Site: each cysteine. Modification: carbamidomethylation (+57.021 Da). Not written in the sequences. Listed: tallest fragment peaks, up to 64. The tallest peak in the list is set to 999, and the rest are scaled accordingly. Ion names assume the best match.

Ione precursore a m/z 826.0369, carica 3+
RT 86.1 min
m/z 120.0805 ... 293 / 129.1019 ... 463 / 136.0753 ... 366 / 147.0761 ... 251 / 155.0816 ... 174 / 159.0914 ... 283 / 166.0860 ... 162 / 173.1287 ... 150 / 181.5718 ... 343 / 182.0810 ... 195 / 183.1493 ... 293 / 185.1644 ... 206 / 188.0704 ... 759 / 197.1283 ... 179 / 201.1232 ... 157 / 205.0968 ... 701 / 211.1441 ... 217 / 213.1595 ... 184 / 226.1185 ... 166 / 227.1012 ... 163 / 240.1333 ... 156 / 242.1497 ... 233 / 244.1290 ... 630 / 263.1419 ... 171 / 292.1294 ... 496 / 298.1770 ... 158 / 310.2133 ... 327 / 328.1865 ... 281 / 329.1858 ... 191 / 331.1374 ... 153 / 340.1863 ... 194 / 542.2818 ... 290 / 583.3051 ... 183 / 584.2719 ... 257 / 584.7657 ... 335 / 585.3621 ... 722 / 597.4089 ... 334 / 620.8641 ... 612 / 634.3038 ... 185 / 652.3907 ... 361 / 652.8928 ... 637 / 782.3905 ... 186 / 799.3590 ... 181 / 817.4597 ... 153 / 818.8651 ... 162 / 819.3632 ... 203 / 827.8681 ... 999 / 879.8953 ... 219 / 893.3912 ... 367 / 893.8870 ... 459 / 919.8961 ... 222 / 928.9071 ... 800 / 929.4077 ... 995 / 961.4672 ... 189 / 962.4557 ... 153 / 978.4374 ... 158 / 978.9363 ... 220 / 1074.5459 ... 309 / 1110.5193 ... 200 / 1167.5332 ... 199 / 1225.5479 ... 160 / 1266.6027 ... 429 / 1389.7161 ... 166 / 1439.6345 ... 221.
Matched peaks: 159.0914 -> immonium W, 205.0968 -> y1, 242.1497 -> int. AVA, 292.1294 -> y2, 329.1858 -> int. VATG, 331.1374 -> y3-H2O, 584.2719 -> b11 2+, 799.3590 -> b15 2+, 818.8651 -> b16-H2O 2+, 819.3632 -> b16-NH3 2+, 827.8681 -> b16 2+, 893.3912 -> b17 2+, 893.8870 -> b17 2+ M+1, 919.8961 -> b18-H2O 2+, 928.9071 -> b18 2+, 929.4077 -> b18 2+ M+1, 978.4374 -> b19 2+, 978.9363 -> b19 2+ M+1, 1110.5193 -> b10, 1167.5332 -> b11, 1266.6027 -> b12
Suggested sequence: AGHDNRVSCLGVTDDGMAVATGSW - probable, 90%
Modifications: only the fixed ones; Molecular formula: C101H158N32O37S2; Calculated monoisotopic mass: 2475.0907 Da; Error: -0.7 ppm; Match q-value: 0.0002; Precursor neutral mass: 2475.089 Da; Order not shown by the fragments: A1-L10, T13-D15, A20-G22

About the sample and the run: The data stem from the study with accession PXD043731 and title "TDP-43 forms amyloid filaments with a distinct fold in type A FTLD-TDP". The sample is from Homo sapiens. Enzymatic digestion was performed using chymotrypsin. Run on Orbitrap Eclipse, fragmented with HCD.